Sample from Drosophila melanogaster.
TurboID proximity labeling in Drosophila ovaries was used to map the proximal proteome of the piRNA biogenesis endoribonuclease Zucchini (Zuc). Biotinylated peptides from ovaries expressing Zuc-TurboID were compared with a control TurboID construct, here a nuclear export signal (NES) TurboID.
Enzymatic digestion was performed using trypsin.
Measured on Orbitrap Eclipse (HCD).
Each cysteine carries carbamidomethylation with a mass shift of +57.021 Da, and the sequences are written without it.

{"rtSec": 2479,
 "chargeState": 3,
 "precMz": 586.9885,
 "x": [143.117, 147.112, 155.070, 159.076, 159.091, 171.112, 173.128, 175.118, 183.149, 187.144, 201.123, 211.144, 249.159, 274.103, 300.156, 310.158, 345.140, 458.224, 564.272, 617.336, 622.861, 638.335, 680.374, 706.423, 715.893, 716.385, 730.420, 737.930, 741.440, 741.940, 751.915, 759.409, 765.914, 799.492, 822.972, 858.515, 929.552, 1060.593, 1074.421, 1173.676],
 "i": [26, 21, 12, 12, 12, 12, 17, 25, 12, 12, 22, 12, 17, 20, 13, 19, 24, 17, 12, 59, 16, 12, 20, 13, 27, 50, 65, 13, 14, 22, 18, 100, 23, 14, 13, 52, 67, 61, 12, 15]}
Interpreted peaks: y1+ +R at 175.118, y5+ at 617.336, y6+ +I at 730.420, y7+ +K at 858.515, y8+ +A at 929.552, y9+ +M at 1060.593, y10+ +L at 1173.676, y11++ +A at 622.861, y12++ +D at 680.374, y13++ +A at 715.893, y14++ +S at 759.409, internal GI-CO at 143.117, internal SA at 159.076, internal GI at 171.112, internal IS-CO at 173.128, internal IS at 201.123, internal SAD at 274.103, internal DAL at 300.156, internal SADA at 345.140
Rank 1: AGISADALMAKISIQNR, probability 0.99
Molecular formula: C74H131N23O24S | Explained intensity: 65% | Bonds covered: 11 of 16 | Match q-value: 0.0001 | Observed mass: 1757.944 Da